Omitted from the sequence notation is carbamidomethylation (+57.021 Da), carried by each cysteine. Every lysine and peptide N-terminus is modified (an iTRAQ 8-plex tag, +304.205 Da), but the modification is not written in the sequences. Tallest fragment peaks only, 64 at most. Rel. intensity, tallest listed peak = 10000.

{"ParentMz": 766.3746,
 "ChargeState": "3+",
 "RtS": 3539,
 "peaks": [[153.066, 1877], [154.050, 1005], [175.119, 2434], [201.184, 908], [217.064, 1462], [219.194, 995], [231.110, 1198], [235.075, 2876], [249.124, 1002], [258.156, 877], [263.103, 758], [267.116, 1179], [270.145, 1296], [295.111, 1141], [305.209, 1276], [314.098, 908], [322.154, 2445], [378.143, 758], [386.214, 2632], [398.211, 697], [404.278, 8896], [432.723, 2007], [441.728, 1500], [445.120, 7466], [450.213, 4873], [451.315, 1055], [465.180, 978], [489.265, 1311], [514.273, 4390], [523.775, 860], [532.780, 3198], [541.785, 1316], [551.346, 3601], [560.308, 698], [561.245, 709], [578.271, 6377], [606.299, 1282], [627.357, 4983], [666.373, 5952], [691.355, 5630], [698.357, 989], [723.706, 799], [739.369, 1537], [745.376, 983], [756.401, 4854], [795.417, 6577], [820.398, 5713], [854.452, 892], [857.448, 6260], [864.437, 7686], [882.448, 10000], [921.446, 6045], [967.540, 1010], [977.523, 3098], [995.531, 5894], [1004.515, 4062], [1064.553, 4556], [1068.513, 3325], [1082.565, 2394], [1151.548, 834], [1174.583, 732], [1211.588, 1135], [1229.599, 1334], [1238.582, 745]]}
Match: VFDESLSM(ox)FTELQQM(ox)R, probability 99%
Modified residues: oxidation on M8 and oxidation on M15
Monoisotopic mass: 2296.1022 Da
Mass error: -0.1 ppm
Protein match: Peptidylprolyl isomerase domain and WD repeat-containing protein 1 (Ppwd1, A6I5F6)
Observed mass: 2296.102 Da
Residues whose order the peaks leave open: none
Ions assigned: 153.07 -> y2-NH3(2+), 175.12 -> y1, 217.06 -> internal SM(ox)-H2O, 231.11 -> internal FT-H2O, 235.08 -> internal SM(ox), 249.12 -> internal FT, 258.16 -> y2-CH4SO, 263.10 -> internal FD, 267.12 -> internal M(ox)F-CO, 295.11 -> internal M(ox)F, 305.21 -> whole tag, 322.15 -> y2, 386.21 -> y3-CH4SO, 404.28 -> b1, 450.21 -> y3, 514.27 -> y4-CH4SO, 551.35 -> b2, 561.25 -> y4-NH3, 578.27 -> y4, 627.36 -> y5-CH4SO, 666.37 -> b3, 691.36 -> y5, 756.40 -> y6-CH4SO, 795.42 -> b4, 820.40 -> y6, 854.45 -> a5, 857.45 -> y7-CH4SO, 864.44 -> b5-H2O, 882.45 -> b5, 921.45 -> y7, 967.54 -> a6, 977.52 -> b6-H2O, 995.53 -> b6, 1004.52 -> y8-CH4SO, 1064.55 -> b7-H2O, 1068.51 -> y8, 1082.57 -> b7, 1151.55 -> y9-CH4SO, 1211.59 -> b8-H2O, 1229.60 -> b8, 1238.58 -> y10-CH4SO

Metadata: The sample originates from Rattus rattus. Sample details: material: INS-1E insulinoma cells; strain: INS-1E. The protease used was trypsin. Instrument and fragmentation method: LTQ Orbitrap Velos, HCD.